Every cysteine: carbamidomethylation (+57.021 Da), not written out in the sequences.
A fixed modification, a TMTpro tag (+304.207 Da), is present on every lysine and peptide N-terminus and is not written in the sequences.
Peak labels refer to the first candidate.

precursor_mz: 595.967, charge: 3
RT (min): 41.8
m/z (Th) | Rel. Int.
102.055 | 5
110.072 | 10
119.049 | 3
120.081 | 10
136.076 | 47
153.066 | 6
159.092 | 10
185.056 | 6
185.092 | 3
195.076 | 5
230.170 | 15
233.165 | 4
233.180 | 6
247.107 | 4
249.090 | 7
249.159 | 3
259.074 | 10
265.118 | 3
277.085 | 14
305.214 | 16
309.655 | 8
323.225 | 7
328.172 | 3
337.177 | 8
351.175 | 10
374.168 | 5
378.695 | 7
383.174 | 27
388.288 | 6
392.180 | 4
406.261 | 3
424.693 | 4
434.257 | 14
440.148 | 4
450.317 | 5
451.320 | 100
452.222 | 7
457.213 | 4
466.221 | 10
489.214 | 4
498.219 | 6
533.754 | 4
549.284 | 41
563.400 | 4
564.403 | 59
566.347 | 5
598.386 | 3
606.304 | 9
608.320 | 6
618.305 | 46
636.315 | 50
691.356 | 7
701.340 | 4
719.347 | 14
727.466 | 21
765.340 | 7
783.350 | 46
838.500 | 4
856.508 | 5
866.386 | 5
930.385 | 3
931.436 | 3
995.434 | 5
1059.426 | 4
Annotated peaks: {"102.055": "imm(E)", "136.076": "imm(Y)", "249.090": "internal M[Oxidation]E-CO", "259.074": "internal M[Oxidation]E-H2O", "277.085": "internal M[Oxidation]E", "305.214": "cleaved tag", "406.261": "a1", "434.257": "b1", "440.148": "internal M[Oxidation]EY", "451.320": "y1", "549.284": "b2", "564.403": "y2", "608.320": "a3", "618.305": "b3-H2O", "636.315": "b3", "719.347": "b4-CH4SO", "727.466": "y3", "765.340": "b4-H2O", "783.350": "b4", "838.500": "y4-H2O", "856.508": "y4", "866.386": "b5-CH4SO", "930.385": "b5", "995.434": "b6-CH4SO", "1059.426": "b6"}
Peptide call: EDSM[Oxidation]M[Oxidation]EYLK
ID confidence: 99%
Calculated monoisotopic mass: 1784.8822 Da
Matched intensity: 68%
Bond coverage: 8 of 8
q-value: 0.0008
From protein: Radixin (RDX, P35241)
Precursor neutral mass: 1784.879 Da
Stretches of unproven order: none

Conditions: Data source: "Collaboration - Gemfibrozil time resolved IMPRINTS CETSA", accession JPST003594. Species: Homo sapiens. Recorded for this sample: strain: PC3; fraction: 7. Proteolysis: trypsin. Fragmentation was carried out by HCD, with Q Exactive as the instrument.